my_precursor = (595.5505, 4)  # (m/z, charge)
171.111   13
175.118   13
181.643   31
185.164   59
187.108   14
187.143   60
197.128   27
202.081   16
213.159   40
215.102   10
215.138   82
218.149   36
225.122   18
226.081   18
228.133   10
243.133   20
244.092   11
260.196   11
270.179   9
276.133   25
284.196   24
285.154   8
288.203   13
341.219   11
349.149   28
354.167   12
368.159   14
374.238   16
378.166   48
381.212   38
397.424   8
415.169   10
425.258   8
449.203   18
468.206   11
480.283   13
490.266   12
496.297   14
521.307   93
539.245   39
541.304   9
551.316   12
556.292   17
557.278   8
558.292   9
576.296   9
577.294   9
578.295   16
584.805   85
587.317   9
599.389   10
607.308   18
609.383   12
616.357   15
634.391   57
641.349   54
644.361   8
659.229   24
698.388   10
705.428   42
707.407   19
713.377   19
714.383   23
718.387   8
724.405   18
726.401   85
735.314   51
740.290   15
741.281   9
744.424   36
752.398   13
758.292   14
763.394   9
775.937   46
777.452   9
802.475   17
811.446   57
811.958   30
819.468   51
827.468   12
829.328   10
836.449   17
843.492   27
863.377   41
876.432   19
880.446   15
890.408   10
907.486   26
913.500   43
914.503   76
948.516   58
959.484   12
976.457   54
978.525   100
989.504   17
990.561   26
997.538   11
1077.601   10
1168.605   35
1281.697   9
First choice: ENADDNVAVGLIGNK(cm)SDLAHLR
Reliability: 0.75
Competing matches: none of these (0.25)
Interpreted peaks: 175.118 -> y1 | 226.081 -> b2-18 | 228.133 -> int(AVG) | 244.092 -> b2 | 270.179 -> int(VAV) | 284.196 -> int(GLI) | 285.154 -> int(NVA) | 288.203 -> y2 | 341.219 -> int(AVGL) | 425.258 -> y3 | 490.266 -> y8-18(2+) | 496.297 -> y4 | 541.304 -> y15(3+) | 556.292 -> y9(2+) | 576.296 -> y10-17(2+) | 584.805 -> y10(2+) | 609.383 -> y5 | 641.349 -> y11(2+) | 659.229 -> b6 | 724.405 -> y6 | 726.401 -> y13(2+) | 740.290 -> b7-18 | 758.292 -> b7 | 775.937 -> y14(2+) | 811.446 -> y7 | 829.328 -> b8 | 997.538 -> y8 | 1168.605 -> y10 | 1281.697 -> y11

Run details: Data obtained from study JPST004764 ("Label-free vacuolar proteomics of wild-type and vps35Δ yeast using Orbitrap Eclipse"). The sample under study is from Saccharomyces cerevisiae. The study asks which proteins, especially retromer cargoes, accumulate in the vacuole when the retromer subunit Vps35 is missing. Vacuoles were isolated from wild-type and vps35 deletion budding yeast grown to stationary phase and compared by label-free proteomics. Sample conditions: strain: BY4741; material: isolated vacuoles; genotype: vps35 deletion; time: stationary phase. The digestion used trypsin. Which instrument and fragmentation? Orbitrap Eclipse and HCD.